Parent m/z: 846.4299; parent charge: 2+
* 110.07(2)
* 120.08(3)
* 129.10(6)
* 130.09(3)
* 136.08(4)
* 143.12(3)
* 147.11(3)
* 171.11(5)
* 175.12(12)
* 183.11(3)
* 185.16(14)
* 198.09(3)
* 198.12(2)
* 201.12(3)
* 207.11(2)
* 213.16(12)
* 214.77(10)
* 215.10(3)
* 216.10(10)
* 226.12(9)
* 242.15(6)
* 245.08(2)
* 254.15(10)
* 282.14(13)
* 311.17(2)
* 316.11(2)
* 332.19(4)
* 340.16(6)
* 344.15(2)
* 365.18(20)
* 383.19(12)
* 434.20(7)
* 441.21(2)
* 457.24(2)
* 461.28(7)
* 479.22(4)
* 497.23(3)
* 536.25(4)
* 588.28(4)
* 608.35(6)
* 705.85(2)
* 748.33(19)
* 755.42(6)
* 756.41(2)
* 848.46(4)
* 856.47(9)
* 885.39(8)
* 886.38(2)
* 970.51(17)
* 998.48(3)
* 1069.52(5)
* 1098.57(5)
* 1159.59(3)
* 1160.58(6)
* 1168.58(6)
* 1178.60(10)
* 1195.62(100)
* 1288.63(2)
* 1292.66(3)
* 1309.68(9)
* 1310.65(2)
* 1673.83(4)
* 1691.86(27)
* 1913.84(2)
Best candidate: [-17.0265]-QAVTNPQNTFFGTKR
Chance of being right: 99%
PTMs: cyclisation to pyroglutamate on the N-terminus; Molecular formula: C75H114N22O23; Calculated monoisotopic mass: 1690.8427 Da; Matched intensity: 59%; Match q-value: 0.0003; Order not shown by the fragments: Q1-V3, G12-K14
Peak labels: {"y1 +R": 175.12, "y4 +GTK": 461.28, "y5 +F": 608.35, "y6 +F": 755.42, "y7 +T": 856.47, "y8 +N": 970.51, "y9 +Q": 1098.57, "y10 +P": 1195.62, "y12^2+ +TN": 705.85, "b3 +[-17.0265]-QAV": 282.14, "b4 +T": 383.19, "b5 +N": 497.23, "y10-17": 1178.60, "b4-18": 365.18, "b5-18": 479.22, "a3": 254.15, "AV-28 internal": 143.12, "AV internal": 171.11, "VT-18 internal": 183.11, "TN-18 internal": 198.09, "PQ-28 internal": 198.12, "VT internal": 201.12, "TN internal": 216.10, "PQ internal": 226.12, "NPQ internal": 340.16, "TNPQ internal": 441.21, "PQNTF internal": 588.28, "F immonium": 120.08}

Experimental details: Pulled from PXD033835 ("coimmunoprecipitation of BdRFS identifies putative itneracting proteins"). The sample under study is from Brachypodium distachyon. Sample details: material: leaf; health: healthy; extract: co-immunoprecipitation eluate, in-gel trypsin digest. Peptides were produced with trypsin as the protease. The peptides were measured on Q Exactive HF. The peak lists were processed by MaxQuant, which moves fragments of known charge to their 1+ m/z.